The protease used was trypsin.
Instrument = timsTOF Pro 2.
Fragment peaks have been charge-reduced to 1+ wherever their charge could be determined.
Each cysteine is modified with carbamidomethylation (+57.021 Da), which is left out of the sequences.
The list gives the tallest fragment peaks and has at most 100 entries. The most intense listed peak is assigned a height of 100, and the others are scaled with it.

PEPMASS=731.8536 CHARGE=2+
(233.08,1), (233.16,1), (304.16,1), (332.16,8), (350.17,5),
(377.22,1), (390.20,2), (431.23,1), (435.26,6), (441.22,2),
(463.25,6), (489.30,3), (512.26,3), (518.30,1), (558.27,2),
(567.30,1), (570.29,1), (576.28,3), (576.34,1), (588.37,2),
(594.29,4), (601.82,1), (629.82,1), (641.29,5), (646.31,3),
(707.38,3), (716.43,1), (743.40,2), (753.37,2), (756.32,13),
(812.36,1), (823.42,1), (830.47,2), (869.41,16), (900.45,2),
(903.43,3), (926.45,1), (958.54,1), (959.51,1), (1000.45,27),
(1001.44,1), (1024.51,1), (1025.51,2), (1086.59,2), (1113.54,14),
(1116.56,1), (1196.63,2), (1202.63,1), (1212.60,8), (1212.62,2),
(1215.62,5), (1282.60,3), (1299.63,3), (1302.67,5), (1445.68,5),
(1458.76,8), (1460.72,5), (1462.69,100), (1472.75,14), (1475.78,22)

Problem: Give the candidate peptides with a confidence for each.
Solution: {"YSVIMLDEAHER": 0.99}

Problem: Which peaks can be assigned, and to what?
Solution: 1462.69: precursor, 1000.45: y8, 869.41: y7, 1113.54: y9, 756.32: y6, 1212.60: y10, 332.16: b3-18, 435.26: a4, 463.25: b4, 641.29: y5, 350.17: b3, 594.29: b5, 512.26: y4, 1282.60: y11-17, 707.38: b6, 1299.63: y11, 576.28: b5-18, 441.22: y3, 304.16: y2, 431.23: int(SVIM)